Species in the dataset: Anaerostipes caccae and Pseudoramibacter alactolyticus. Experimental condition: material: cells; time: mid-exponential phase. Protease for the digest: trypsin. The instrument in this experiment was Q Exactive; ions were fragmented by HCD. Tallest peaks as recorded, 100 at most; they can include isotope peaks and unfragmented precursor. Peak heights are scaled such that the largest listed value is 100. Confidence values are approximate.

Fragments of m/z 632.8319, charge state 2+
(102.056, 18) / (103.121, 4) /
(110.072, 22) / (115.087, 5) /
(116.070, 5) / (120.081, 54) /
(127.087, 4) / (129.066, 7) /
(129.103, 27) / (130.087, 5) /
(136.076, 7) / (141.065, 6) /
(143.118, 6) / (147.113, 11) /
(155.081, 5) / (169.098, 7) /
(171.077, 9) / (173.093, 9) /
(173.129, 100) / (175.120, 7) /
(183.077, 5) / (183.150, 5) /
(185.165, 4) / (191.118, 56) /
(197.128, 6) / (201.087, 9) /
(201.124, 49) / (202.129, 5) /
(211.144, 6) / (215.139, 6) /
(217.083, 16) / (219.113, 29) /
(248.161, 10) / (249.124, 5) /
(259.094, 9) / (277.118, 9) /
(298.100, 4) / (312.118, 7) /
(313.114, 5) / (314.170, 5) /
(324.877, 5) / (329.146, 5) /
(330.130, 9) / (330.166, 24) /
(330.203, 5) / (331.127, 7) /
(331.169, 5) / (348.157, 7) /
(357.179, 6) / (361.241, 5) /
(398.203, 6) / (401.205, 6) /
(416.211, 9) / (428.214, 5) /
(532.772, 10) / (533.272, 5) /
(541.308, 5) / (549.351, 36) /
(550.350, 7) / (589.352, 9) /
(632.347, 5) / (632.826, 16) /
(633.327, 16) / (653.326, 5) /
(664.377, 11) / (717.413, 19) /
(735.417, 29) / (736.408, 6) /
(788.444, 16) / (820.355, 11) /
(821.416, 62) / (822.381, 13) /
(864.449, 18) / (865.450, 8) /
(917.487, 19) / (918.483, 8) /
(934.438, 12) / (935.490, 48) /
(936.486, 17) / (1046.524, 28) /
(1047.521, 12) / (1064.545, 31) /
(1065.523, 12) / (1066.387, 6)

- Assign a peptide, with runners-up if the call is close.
  SLEAEADFRVK (99%)

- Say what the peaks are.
  147.113: y1+; 549.351: y4+; 664.377: y5+; 735.417: y6+; 864.449: y7+; 935.490: y8+; 1064.545: y9+; 532.772: y9++; 201.124: b2+; 330.166: b3+; 401.205: b4+; 129.103: y1-H2O+; 130.087: y1-NH3+; 717.413: y6-H2O+; 917.487: y8-H2O+; 1046.524: y9-H2O+; 173.129: a2+; 173.093: int(EA-CO); 183.077: int(EA-H2O); 201.087: int(EA); 312.118: int(EAE-H2O); 314.170: int(LEA); 330.130: int(EAE); 102.056: immonium E; 120.081: immonium F; 202.129: b2+ iso1; 331.169: b3+ iso1; 533.272: y9++ iso1; 550.350: y4+ iso1; 865.450: y7+ iso1; 918.483: y8-H2O+ iso1; 936.486: y8+ iso1; 1047.521: y9-H2O+ iso1

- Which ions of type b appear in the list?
  b2, b3 and b4.

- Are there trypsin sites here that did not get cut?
  Yes; the enzyme missed 1, after R9.

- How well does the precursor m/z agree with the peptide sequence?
  The calculated value is m/z 632.8302, and the resulting error is +2.6 ppm.